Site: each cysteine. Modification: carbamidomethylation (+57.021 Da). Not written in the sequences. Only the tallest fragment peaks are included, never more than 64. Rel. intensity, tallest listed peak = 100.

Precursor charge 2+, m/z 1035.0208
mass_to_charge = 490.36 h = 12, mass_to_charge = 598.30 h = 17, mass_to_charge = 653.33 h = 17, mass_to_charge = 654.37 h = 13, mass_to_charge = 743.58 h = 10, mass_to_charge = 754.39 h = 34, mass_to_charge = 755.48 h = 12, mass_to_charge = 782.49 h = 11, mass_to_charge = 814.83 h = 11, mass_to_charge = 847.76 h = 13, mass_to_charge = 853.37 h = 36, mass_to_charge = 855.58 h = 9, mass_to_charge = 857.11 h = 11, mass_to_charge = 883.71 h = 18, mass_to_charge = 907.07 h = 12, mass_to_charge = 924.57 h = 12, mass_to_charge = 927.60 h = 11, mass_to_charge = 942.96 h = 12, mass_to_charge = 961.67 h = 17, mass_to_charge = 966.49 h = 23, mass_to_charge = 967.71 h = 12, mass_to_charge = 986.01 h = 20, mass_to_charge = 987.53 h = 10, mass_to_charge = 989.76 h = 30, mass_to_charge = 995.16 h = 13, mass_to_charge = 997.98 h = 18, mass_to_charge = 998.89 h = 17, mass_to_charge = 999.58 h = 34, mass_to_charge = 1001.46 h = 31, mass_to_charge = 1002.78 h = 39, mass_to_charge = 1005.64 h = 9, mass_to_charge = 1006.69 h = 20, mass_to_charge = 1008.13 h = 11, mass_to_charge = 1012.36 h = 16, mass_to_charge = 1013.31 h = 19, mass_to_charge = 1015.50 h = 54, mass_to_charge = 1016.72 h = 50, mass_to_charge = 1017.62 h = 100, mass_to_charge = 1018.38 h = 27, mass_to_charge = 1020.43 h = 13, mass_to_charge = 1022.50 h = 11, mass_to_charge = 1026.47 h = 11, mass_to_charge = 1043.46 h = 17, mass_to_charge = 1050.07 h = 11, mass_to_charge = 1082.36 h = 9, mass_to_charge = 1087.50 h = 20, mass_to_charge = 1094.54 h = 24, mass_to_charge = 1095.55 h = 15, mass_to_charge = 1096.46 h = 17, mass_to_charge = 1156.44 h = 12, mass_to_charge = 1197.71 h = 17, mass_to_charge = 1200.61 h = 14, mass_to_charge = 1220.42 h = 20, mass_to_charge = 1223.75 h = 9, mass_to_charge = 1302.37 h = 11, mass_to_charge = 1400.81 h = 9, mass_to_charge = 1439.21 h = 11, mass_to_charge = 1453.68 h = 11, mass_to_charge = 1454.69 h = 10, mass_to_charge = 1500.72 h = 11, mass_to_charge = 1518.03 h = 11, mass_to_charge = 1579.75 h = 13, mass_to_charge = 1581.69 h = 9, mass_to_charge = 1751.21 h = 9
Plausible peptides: {"ANFTNANLEGALVTGNTSFK": "strong, 90%"}
PTMs: none; Formula: C90H141N25O31; Precursor mass error: +2.2 ppm; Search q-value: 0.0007; Protein's organism: Ceratopteris richardii
Fragment matches:
ion	m/z
y6	653.33
y7	754.39
y7+i	755.48
y8	853.37
y9	966.49
y19²⁺	999.58
b10-NH3	1015.50
y11	1094.54
y11+i	1095.55
y12	1223.75

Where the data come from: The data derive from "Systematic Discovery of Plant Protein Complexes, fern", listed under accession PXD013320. Species of origin: Ceratopteris richardii. Experimental condition: run type: fraction series; material: frond extract; extract: native extract, size exclusion chromatography. The protease here was trypsin. Measurements were performed with Orbitrap Fusion as the instrument. MS2 resolution: low (0.5 m/z tolerance).